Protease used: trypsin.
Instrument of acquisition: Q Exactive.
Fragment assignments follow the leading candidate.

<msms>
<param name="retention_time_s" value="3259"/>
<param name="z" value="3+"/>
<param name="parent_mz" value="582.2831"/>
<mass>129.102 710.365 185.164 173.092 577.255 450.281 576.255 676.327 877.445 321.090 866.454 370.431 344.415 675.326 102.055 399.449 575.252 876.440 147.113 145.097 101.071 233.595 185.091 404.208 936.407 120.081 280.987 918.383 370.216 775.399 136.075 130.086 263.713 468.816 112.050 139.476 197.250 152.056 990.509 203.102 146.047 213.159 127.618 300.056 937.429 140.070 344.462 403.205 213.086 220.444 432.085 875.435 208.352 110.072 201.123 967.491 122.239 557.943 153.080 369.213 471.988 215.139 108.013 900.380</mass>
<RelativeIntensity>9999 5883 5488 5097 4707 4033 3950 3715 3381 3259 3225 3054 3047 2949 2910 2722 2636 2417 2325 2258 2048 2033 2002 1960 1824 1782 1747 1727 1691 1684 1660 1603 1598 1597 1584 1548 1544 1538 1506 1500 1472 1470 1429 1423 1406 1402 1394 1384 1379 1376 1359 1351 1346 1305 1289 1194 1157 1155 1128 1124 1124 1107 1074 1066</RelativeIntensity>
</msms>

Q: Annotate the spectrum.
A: 147.113 (y1), 450.281 (y3), 710.365 (y5), 866.454 (y7), 967.491 (y8), 675.326 (b6), 936.407 (b9), 129.102 (y1-H2O), 130.086 (y1-NH3), 213.086 (b2-H2O), 102.055 (a1), 203.102 (a2), 101.071 (immonium Q), 120.081 (immonium F)

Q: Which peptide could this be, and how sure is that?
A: ETQKSTCTGVEMFRK
ID confidence: almost certain, 99%

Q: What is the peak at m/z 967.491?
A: Identity of m/z 967.491: y8 - the last 8 residues (TGVEMFRK), charge 1+.